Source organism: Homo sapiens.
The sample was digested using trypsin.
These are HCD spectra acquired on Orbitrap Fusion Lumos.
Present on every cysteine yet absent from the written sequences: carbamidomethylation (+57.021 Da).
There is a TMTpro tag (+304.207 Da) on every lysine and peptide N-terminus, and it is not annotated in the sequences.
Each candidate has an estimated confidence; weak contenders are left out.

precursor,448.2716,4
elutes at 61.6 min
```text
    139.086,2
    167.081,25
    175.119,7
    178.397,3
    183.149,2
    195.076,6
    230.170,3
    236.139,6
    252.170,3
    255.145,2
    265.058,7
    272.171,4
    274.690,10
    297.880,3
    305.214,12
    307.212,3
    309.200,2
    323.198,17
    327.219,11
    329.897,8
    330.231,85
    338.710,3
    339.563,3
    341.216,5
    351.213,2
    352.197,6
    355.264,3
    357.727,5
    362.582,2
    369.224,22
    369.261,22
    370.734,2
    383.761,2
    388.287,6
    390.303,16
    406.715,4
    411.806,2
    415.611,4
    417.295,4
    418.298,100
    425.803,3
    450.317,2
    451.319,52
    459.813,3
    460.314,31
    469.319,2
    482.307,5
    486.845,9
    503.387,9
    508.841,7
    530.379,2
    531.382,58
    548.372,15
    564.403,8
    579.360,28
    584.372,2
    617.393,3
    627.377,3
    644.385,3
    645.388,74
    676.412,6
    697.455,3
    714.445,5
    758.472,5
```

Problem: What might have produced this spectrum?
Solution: KLS[Phospho]PPPLPPR
How sure: 0.99
Other candidates: none

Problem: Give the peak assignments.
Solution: 175.119: y1; 255.145: y2-NH3; 272.171: y2; 305.214: whole tag; 338.710: y6++; 351.213: y3-H2O; 352.197: y3-NH3; 369.224: y3; 369.261: b1++; 425.803: b2++; 460.314: b3-H3PO4++; 482.307: y4; 508.841: b4-H3PO4++; 579.360: y5; 676.412: y6

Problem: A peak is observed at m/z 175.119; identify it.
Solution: m/z 175.119 is identified as y1, representing the last residue (R), charge 1+.